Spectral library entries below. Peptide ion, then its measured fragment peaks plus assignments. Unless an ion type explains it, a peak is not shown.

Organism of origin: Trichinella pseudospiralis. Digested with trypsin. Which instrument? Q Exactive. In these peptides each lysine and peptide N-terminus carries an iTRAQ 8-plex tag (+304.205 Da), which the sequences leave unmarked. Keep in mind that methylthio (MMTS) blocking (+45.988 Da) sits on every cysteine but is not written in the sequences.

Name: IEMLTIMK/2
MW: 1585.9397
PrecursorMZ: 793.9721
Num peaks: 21
104.053 11 M immonium
305.207 56 intact tag
390.296 17 a1
418.291 100 b1
451.313 64 y1
519.338 14 a2
547.334 77 b2
582.352 40 y2
650.380 12 a3
678.373 51 b3
695.439 21 y3
763.466 5 a4
791.457 36 b4
796.480 23 y4
874.490 42 b5-H2O
892.506 30 b5
909.558 7 y5
987.574 19 b6-H2O
1005.584 15 b6
1040.606 6 y6
1169.650 17 y7
Match probability: 0.99

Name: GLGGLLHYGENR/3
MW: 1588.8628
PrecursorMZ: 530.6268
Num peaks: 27
110.071 100 H immonium
112.087 2 R-NH3 immonium
136.076 5 Y immonium
158.092 2 y1-NH3
175.119 9 y1
187.071 2 int. GE
251.151 2 int. LH
272.135 9 y2-NH3
273.133 11 int. HY-CO
289.162 19 y2
301.129 9 int. HY
350.134 2 int. YGE
362.229 22 b1
388.177 11 y6++
447.316 5 a2
458.198 2 y4-NH3
475.224 22 y4
475.312 9 b2
532.334 11 b3
589.355 46 b4
621.262 4 y5-NH3
638.288 43 y5
674.443 15 a5
702.438 32 b5
775.344 19 y6
815.521 15 b6
888.428 5 y7
Match probability: 0.99

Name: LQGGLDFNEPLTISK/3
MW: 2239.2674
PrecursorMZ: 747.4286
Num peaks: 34
102.055 11 E immonium
183.149 54 int. PL-CO
187.144 18 int. LT-CO
211.144 29 int. PL
215.139 10 int. LT
226.081 15 int. NE-H2O
244.092 17 int. NE
262.119 12 int. FN
294.180 41 int. PLT-H2O
305.208 32 intact tag
312.191 22 int. PLT
343.161 5 int. GGLD
377.145 6 int. DFN
418.293 66 b1
451.314 56 y1
472.803 6 y6-H2O++
481.810 4 y6++
518.359 6 a2
538.346 100 y2
546.351 41 b2
603.375 11 b3
651.430 35 y3
660.390 26 b4
745.482 11 a5
752.477 44 y4
773.475 20 b5
865.561 13 y5
888.505 64 b6
962.618 26 y6
1035.568 31 b7
1149.613 17 b8
1250.663 12 a9
1261.638 5 b9-NH3
1278.655 41 b9
Match probability: 0.99

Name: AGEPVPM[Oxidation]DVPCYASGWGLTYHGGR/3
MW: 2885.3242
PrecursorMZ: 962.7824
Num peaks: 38
110.071 14 H immonium
136.075 14 Y immonium
159.091 10 W immonium
175.118 7 y1
219.061 16 int. PC-CO
245.094 21 int. PM[Oxidation]
247.055 20 int. PC
263.069 3 int. M[Oxidation]D
289.160 15 y3
360.120 73 int. PM[Oxidation]D
376.245 24 b1
409.190 2 y4-NH3
410.120 13 int. PCY
426.219 12 y4
433.264 12 b2
459.186 13 int. VPM[Oxidation]D
481.157 2 int. PCYA
534.320 4 a3
562.308 59 b3
589.280 8 y5
595.782 3 y11++
659.359 22 b4
690.318 10 y6
730.432 23 a5
758.427 100 b5
803.411 6 y7
835.860 5 y15++
860.432 20 y8
1046.515 7 y9
1103.536 18 y10
1117.544 14 b8
1190.560 23 y11
1216.617 12 b9
1261.603 15 y12
1424.658 7 y13
1573.680 3 y14
1653.692 3 y15-NH3
1670.712 34 y15
Match probability: 0.98